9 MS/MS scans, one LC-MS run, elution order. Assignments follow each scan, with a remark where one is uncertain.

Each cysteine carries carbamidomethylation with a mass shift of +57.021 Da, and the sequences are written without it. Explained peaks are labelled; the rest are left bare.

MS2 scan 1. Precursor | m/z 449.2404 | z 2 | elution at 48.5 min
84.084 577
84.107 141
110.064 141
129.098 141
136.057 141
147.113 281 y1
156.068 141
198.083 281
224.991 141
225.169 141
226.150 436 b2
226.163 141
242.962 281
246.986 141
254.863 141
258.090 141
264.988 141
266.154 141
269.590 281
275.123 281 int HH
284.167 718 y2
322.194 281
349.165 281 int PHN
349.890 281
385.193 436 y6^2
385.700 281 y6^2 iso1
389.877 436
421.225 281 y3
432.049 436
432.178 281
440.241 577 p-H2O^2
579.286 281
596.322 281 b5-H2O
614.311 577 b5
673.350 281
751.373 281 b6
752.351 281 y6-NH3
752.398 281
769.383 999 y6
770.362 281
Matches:
  KPHNHHK: 60%
  KPNHHHK: 20%
  something else: 20%
The evidence is split between these peptides.
Neutral mass: 896.466 Da

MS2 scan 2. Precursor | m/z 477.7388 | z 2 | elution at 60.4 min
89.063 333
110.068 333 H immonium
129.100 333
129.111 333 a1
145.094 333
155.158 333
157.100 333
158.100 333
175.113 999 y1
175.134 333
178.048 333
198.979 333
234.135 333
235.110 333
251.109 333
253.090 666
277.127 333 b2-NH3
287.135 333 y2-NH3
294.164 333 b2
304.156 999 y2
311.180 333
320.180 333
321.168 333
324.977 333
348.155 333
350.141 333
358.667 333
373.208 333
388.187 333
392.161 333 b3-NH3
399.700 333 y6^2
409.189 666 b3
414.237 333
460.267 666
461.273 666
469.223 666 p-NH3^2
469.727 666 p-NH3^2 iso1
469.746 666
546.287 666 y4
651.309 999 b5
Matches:
  RHDLEER: 99%
Modifications: none | Calculated monoisotopic mass: 953.4679 Da | Precursor error: -5.1 ppm | Neutral mass: 953.463 Da

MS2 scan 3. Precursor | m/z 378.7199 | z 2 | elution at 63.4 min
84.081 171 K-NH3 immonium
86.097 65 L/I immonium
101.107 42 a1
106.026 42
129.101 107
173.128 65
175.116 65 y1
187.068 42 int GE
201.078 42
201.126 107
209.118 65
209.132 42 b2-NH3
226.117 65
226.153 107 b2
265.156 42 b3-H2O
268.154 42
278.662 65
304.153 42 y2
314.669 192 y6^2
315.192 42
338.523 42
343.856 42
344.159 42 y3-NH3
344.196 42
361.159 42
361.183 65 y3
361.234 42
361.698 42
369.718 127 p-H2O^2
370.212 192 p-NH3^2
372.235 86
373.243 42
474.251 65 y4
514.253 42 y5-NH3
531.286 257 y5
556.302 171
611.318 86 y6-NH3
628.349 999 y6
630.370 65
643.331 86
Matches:
  KPGLGER: 99%
Modifications: none | Calculated monoisotopic mass: 755.4290 Da | Precursor error: -4.9 ppm | Neutral mass: 755.425 Da

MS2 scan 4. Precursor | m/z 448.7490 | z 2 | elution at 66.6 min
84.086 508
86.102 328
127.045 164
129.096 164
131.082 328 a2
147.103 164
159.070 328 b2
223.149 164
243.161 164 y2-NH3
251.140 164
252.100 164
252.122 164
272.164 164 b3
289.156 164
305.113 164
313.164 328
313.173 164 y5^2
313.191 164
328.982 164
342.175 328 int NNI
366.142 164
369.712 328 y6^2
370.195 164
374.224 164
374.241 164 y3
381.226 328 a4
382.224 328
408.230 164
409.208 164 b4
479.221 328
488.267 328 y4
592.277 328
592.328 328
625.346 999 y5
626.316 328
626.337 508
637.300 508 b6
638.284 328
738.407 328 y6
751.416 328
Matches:
  SALHNNIK: 99%
Modifications: none | Calculated monoisotopic mass: 895.4876 Da | Precursor error: -4.6 ppm | Neutral mass: 895.483 Da

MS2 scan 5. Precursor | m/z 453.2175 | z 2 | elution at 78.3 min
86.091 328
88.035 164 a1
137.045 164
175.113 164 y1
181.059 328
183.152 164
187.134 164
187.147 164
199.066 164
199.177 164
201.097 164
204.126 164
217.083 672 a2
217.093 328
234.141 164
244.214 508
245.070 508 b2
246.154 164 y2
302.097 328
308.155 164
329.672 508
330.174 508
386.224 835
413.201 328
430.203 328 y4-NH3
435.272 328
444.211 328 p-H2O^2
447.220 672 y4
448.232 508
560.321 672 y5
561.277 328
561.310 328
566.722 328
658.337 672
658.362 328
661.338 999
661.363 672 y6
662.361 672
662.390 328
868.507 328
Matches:
  DETINSAR: 95%
Modifications: none | Calculated monoisotopic mass: 904.4250 Da | Precursor error: -5.0 ppm | Neutral mass: 904.420 Da

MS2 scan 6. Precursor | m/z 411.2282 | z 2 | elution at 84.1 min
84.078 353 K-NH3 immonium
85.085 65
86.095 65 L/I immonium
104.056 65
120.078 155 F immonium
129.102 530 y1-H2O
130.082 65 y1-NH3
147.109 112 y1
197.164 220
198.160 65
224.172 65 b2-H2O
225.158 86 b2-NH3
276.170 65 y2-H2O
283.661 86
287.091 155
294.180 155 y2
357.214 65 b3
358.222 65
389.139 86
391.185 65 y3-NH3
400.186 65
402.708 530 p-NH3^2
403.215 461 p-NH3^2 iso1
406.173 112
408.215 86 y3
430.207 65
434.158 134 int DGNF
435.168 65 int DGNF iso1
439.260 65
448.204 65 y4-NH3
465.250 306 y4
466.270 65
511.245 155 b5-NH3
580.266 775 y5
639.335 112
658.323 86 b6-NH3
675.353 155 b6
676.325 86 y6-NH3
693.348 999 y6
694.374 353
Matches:
  KIDGNFK: 99%
Modifications: none | Calculated monoisotopic mass: 820.4443 Da | Precursor error: -3.0 ppm | Neutral mass: 820.442 Da

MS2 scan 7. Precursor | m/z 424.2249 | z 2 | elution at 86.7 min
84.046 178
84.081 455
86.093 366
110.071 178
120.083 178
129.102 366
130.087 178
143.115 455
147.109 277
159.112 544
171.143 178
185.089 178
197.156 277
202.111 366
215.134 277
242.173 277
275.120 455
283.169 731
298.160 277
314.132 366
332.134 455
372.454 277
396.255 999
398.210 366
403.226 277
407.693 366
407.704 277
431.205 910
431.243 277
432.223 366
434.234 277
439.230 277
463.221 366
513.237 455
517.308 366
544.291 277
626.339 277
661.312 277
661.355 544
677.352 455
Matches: unidentified
Neutral mass: 846.435 Da

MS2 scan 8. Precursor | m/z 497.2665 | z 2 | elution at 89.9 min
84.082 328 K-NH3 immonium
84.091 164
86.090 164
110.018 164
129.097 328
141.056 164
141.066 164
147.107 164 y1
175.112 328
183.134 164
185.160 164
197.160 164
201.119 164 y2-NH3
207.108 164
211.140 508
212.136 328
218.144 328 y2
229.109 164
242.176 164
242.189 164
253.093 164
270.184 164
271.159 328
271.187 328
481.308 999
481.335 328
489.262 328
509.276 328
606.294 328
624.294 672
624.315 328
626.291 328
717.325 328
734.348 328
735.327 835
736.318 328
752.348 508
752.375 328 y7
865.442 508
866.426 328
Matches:
  QIASNVYAK: 75%
  something else: 25%
Neutral mass: 992.518 Da

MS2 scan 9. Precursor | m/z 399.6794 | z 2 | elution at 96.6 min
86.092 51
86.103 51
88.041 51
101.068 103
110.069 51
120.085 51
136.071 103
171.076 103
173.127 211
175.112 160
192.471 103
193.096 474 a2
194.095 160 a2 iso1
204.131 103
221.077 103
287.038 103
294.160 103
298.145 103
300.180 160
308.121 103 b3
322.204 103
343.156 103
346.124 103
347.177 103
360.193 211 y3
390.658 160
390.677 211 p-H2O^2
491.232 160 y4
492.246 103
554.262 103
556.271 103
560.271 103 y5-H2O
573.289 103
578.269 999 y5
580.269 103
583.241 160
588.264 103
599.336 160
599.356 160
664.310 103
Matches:
  GYSMNAR: 75%
  something else: 25%
Neutral mass: 797.344 Da

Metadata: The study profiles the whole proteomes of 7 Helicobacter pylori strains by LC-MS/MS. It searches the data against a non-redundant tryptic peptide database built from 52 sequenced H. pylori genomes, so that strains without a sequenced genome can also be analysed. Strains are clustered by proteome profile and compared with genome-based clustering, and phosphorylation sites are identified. Experimental condition: organism: Helicobacter pylori. Protein digestion was performed with trypsin.